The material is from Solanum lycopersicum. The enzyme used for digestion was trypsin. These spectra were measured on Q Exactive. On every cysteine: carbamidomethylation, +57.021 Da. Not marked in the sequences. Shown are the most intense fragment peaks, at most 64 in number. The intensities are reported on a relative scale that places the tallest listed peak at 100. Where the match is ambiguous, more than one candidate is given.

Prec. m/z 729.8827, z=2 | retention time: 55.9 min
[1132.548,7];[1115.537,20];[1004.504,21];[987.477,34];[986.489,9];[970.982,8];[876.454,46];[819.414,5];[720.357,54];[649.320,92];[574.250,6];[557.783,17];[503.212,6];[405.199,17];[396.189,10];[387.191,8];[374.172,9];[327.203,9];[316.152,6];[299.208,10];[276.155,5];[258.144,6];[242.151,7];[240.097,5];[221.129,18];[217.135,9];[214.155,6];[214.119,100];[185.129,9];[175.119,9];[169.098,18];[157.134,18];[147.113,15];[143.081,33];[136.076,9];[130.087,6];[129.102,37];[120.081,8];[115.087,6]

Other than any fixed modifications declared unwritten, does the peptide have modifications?
No, none.

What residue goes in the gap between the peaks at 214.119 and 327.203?
The spacing of 113.084 matches leucine or isoleucine (L/I), whose residue mass is 113.084.

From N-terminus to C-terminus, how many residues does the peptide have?
It contains 14 residues.

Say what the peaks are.
147.113 = y1 +K | 276.155 = y2 +E | 405.199 = y3 +E | 649.320 = y5 +PF | 720.357 = y6 +A | 876.454 = y8 +GV | 1004.504 = y9 +Q | 143.081 = b2 +AA | 214.119 = b3 +A | 327.203 = b4 +L | 129.102 = y1-18 | 130.087 = y1-17 | 258.144 = y2-18 | 387.191 = y3-18 | 986.489 = y9-18 | 987.477 = y9-17 | 1115.537 = y10-17 | 557.783 = y10-18^2 | 115.087 = a2 | 299.208 = a4 | 157.134 = internal AL-28 | 169.098 = internal AP | 185.129 = internal AL | 214.155 = internal LQ-28 | 242.151 = internal LQ | 374.172 = internal PFE | 503.212 = internal PFEE | 120.081 = imm F

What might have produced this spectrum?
{"AAALQQGVAPFEEK": 0.99}